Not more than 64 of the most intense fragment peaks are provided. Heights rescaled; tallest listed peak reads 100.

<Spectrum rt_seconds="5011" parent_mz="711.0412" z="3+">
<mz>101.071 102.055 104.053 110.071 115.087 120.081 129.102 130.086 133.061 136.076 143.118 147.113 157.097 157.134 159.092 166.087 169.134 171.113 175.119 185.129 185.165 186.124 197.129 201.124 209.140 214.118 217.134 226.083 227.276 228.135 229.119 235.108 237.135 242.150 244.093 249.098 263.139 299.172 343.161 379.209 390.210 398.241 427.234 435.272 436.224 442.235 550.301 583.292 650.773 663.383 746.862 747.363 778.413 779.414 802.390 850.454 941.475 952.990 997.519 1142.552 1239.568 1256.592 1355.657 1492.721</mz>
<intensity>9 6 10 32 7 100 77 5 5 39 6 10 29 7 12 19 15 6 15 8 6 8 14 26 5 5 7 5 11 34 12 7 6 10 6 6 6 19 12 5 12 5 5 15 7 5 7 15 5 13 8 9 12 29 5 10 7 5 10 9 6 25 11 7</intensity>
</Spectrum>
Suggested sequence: [Carbamyl]-IAAVLQHVNSNYDIDLFR
Confidence: highly likely, 85%
Other contenders: none
Modifications: carbamylation on the N-terminus; Elemental formula: C95H147N27O29; Calculated monoisotopic mass: 2130.0858 Da; Precursor mass error: +7.5 ppm; Bond coverage: 14 of 17; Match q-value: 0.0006; Measured neutral mass: 2130.102 Da
Annotated peaks:
m/z 175.12: y1+
m/z 435.27: y3+
m/z 550.30: y4+
m/z 663.38: y5+
m/z 778.41: y6+
m/z 941.48: y7+
m/z 1142.55: y9+
m/z 1256.59: y10+
m/z 1355.66: y11+
m/z 1492.72: y12+
m/z 746.86: y12++
m/z 157.10: b1+
m/z 228.14: b2+
m/z 299.17: b3+
m/z 398.24: b4+
m/z 1239.57: y10-NH3+
m/z 129.10: a1+
m/z 143.12: int. AV-CO
m/z 171.11: int. AV
m/z 186.12: int. VN-CO
m/z 201.12: int. DI-CO
m/z 209.14: int. HV-CO
m/z 214.12: int. VN
m/z 229.12: int. DI
m/z 237.14: int. HV
m/z 242.15: int. LQ
m/z 379.21: int. LQH
m/z 101.07: imm(Q)
m/z 110.07: imm(H)
m/z 120.08: imm(F)
m/z 136.08: imm(Y)
m/z 747.36: y12++ M+1

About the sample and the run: The enzyme used for digestion was trypsin. Fragmentation mode: HCD.